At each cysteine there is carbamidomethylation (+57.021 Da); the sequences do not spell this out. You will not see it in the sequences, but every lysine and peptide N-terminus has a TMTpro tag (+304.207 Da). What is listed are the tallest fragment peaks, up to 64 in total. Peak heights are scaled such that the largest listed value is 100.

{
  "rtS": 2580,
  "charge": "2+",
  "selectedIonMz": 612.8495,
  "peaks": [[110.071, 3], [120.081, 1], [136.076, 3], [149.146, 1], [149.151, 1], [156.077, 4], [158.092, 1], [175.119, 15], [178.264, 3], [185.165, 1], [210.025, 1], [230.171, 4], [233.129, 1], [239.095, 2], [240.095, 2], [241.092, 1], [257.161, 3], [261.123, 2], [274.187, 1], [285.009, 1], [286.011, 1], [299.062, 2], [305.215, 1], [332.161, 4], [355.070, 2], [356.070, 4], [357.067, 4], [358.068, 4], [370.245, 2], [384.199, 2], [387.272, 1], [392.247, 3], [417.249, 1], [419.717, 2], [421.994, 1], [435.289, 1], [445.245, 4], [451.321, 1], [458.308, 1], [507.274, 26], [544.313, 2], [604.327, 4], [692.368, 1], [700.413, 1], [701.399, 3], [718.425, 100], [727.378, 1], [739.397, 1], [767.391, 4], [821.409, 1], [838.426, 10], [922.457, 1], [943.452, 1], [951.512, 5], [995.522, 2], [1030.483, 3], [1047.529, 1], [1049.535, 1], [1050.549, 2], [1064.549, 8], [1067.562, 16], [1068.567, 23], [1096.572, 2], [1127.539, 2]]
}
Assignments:
* 175.12 = y1+ +R
* 274.19 = y2+ +V
* 387.27 = y3+ +L
* 458.31 = y4+ +A
* 718.43 = y6+ +PY
* 392.25 = b1+ +S
* 507.27 = b2+ +D
* 604.33 = b3+ +P
* 767.39 = b4+ +Y
* 838.43 = b5+ +A
* 951.51 = b6+ +L
* 158.09 = y1-NH3+
* 257.16 = y2-NH3+
* 370.25 = y3-NH3+
* 701.40 = y6-NH3+
* 739.40 = a4+
* 233.13 = PY-CO internal
* 261.12 = PY internal
* 332.16 = PYA internal
* 445.25 = PYAL internal
* 544.31 = PYALV internal
* 136.08 = imm. Y
* 305.22 = intact tag
Putative peptide: SDPYALVR
How sure: 99%
Other candidates: none close
PTMs: only the fixed ones | Theoretical neutral mass: 1223.6835 Da | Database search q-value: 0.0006 | Organism: Mus musculus | Precursor neutral mass: 1223.684 Da | Order taken from the database: none

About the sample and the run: Taxonomy: Mus musculus. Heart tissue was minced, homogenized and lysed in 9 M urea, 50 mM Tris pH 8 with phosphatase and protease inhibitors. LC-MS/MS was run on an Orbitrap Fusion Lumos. Sample details: material: heart. The proteins were cleaved with trypsin. How were the spectra acquired? On Orbitrap Fusion Lumos, using HCD.